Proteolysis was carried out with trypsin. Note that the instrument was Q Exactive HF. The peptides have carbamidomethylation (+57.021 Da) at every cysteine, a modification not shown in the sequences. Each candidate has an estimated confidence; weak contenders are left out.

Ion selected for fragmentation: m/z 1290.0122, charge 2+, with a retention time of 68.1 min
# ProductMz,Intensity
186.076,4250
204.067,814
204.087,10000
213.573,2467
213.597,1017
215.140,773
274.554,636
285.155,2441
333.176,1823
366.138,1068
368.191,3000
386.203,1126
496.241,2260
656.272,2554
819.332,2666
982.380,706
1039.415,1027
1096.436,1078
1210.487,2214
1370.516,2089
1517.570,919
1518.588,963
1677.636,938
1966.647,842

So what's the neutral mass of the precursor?
(m/z − 1.00728) × 2 = 2578.010 Da.

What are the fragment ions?
368.191 → b4-H2O
819.332 → y6
656.272 → y5
285.155 → b3
496.241 → y4
1210.487 → y10
1370.516 → y11
333.176 → y3
386.203 → b4
1096.436 → y9
1039.415 → y8
1677.636 → y13
1517.570 → y12
1966.647 → y15
215.140 → internal IT
982.380 → y7

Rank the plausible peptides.
NGITLNCECFCNGGYYCYGEK
Confidence: 0.99
Competing matches: nothing close

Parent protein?
Uncharacterized protein (DPMN_031324, A0A9D4RH80), residues 63 to 83.

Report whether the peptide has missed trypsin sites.
The peptide contains none.